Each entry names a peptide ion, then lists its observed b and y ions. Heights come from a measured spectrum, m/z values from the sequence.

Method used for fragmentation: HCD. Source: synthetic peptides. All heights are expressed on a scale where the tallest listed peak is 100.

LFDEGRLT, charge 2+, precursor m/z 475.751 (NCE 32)
(120.066,1) (y1)
(261.160,9) (b2)
(376.187,3) (b3)
(419.209,2) (y7^2)
(446.272,20) (y4)
(575.315,35) (y5)
(690.342,100) (y6)
(718.352,2) (b6)
(837.410,33) (y7)

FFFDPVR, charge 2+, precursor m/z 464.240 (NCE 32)
(175.119,11) (y1)
(295.144,9) (b2)
(371.240,100) (y3)
(486.267,11) (y4)
(633.336,51) (y5)
(780.404,16) (y6)

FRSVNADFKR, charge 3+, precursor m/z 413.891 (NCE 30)
(175.119,35) (y1)
(196.108,2) (b3^2)
(225.645,100) (y3^2)
(283.158,13) (y4^2)
(302.664,16) (b5^2)
(303.214,38) (y2)
(304.177,11) (b2)
(318.677,16) (y5^2)
(338.182,7) (b6^2)
(375.698,13) (y6^2)
(391.209,24) (b3)
(425.233,8) (y7^2)
(450.282,71) (y3)
(468.749,2) (y8^2)
(490.277,50) (b4)
(565.309,62) (y4)
(604.320,56) (b5)
(636.346,29) (y5)
(675.357,10) (b6)
(750.389,10) (y6)
(790.384,38) (b7)

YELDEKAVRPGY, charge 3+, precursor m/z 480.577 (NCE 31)
(182.081,3) (y1)
(293.113,43) (b2)
(336.155,25) (y3)
(395.732,16) (y7^2)
(406.197,3) (b3)
(460.253,25) (y8^2)
(492.257,28) (y4)
(517.767,27) (y9^2)
(521.224,4) (b4)
(574.309,59) (y10^2)
(591.325,44) (y5)
(629.825,39) (b11^2)
(638.830,57) (y11^2)
(662.362,100) (y6)
(790.457,22) (y7)
(919.500,11) (y8)
(1034.526,10) (y9)